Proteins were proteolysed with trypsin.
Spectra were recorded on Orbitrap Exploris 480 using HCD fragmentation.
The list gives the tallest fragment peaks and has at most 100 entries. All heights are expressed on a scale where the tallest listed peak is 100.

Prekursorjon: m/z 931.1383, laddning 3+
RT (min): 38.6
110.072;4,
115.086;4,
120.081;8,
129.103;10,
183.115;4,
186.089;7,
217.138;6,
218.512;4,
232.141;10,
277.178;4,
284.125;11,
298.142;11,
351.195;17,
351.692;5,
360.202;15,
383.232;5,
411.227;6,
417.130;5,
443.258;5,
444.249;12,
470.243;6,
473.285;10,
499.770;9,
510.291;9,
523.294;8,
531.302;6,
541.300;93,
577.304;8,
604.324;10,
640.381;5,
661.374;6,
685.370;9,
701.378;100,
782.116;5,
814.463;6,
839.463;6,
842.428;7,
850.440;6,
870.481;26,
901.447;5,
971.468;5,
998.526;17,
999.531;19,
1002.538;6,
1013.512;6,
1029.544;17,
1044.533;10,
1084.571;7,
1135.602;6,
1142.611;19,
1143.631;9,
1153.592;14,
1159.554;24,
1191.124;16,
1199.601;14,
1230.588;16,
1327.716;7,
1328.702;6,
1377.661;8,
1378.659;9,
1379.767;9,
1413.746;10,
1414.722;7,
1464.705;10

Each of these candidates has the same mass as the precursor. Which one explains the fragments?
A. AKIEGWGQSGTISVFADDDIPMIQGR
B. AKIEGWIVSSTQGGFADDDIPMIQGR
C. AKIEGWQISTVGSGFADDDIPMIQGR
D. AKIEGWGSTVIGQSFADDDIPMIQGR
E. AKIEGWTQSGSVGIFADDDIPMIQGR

Answer: D, AKIEGWGSTVIGQSFADDDIPMIQGR.

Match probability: 99%
Peak annotations:
| m/z | ion |
|---|---|
| 232.14 | y(2) |
| 360.20 | y(3) |
| 473.29 | y(4) |
| 604.32 | y(5) |
| 701.38 | y(6) |
| 351.20 | y(6)++ |
| 814.46 | y(7) |
| 1044.53 | y(9) |
| 1159.55 | y(10) |
| 1230.59 | y(11) |
| 1377.66 | y(12) |
| 1464.71 | y(13) |
| 685.37 | b(6) |
| 1029.54 | b(10) |
| 1142.61 | b(11) |
| 1327.72 | b(13) |
| 1414.72 | b(14) |
| 183.12 | b(2)-NH3 |
| 186.09 | internal-GQ |
| 417.13 | internal-ADDD |
| 120.08 | F immonium |
| 1378.66 | y(12) iso1 |
Probable co-eluting peptide: MISKAPEIPADIITLDLEDSVPPAEK, 3+, precursor 931.50. Ions: y(4) 444.25, b(5) 531.30, y(5) 541.30, y(8) 842.43, b(8) 870.48, b(13) 1379.77